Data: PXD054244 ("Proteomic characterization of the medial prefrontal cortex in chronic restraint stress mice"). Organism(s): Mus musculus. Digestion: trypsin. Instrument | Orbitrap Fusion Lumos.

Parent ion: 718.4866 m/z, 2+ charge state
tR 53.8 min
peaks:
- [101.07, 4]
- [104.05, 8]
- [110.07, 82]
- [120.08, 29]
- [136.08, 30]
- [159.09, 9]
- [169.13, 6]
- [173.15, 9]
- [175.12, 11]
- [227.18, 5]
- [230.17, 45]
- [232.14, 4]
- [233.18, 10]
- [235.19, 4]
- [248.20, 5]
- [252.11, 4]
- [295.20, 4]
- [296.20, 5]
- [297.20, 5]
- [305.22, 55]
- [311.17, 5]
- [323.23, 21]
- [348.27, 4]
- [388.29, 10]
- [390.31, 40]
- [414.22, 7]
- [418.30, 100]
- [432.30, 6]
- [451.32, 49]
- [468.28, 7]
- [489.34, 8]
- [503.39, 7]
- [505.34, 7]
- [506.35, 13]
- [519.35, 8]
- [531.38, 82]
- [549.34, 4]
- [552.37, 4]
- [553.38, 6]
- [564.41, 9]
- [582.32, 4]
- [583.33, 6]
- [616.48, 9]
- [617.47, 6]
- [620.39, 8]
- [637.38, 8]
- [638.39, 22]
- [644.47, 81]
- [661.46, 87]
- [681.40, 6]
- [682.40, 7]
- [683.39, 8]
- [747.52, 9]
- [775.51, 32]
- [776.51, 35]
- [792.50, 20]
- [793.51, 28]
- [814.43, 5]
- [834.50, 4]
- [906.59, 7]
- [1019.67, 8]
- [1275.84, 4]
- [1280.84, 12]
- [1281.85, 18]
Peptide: [TMTpro]-LLLMPLK[TMTpro]
Match confidence: 98%
Other possibilities: none in contention
Mods: a TMTpro tag on the N-terminus and a TMTpro tag on K7; Molecular formula: C56[13C]14H124N10[15N]4O14S; Precursor mass error: +6.5 ppm; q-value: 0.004; Source protein: Electrogenic sodium bicarbonate cotransporter 1 (Slc4a4, O88343); Residues: 928-934; Organism: Mus musculus
Fragment ions:
451.32: y1
564.41: y2
661.46: y3
792.50: y4
418.30: b1
531.38: b2
644.47: b3
775.51: b4
390.31: a1
503.39: a2
616.48: a3
747.52: a4
227.18: internal LL
104.05: imm(M)
305.22: intact tag